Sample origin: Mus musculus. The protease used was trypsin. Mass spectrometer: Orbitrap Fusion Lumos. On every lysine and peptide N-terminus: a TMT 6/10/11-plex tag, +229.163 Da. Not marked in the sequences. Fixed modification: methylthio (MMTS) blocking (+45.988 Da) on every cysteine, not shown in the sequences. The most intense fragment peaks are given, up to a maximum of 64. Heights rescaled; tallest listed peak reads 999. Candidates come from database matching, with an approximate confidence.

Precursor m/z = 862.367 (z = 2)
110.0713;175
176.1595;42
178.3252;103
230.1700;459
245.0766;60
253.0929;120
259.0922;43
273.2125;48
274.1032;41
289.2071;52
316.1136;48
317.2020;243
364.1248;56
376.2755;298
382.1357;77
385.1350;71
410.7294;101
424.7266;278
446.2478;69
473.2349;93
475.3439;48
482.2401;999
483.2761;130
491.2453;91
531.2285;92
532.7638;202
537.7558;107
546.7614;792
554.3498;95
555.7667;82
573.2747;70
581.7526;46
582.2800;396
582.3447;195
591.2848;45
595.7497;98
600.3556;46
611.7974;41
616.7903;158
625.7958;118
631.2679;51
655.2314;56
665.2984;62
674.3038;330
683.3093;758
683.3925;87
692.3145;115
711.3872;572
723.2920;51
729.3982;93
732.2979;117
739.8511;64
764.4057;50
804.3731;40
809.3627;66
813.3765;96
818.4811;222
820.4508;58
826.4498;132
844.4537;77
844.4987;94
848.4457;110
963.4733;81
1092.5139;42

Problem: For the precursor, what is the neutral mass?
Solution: Neutral mass: 1722.719 Da; formula: (m/z − 1.00728) × 2.

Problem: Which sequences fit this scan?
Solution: SPS(+79.97)VEHDEASDLE - 0.95

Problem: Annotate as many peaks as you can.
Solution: b1 317.20 | b5 809.36 | b7++ 531.23 | b8++ 595.75 | b9++ 631.27 | b11++ 732.30 | b3-H3PO4 483.28 | b4-H3PO4 582.34 | b5-H3PO4 711.39 | b6-H3PO4 848.45 | b6-H3PO4++ 424.73 | b7-H3PO4 963.47 | b7-H3PO4++ 482.24 | b8-H3PO4 1092.51 | b8-H3PO4++ 546.76 | b9-H3PO4++ 582.28 | b10-H3PO4++ 625.80 | b11-H3PO4++ 683.31 | b11-H2O++ 723.29 | b12-H3PO4++ 739.85 | a1 289.21 | precursor-H3PO4++ 813.38 | int(DE) 245.08 | int(HD) 253.09 | int(ASD) 274.10 | int(DEA) 316.11 | int(PS(+79.97)V) 364.12 | int(EHD) 382.14 | Imm-H 110.07 | whole tag 230.17

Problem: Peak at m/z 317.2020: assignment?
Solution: The peak at m/z 317.2020 is assigned to b1, which represents the first residue (S), charge 1+.

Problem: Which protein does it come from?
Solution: Smoothelin-like protein 2 (Smtnl2, Q8CI12), residues 129 to 141.

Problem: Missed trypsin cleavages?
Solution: No site was missed.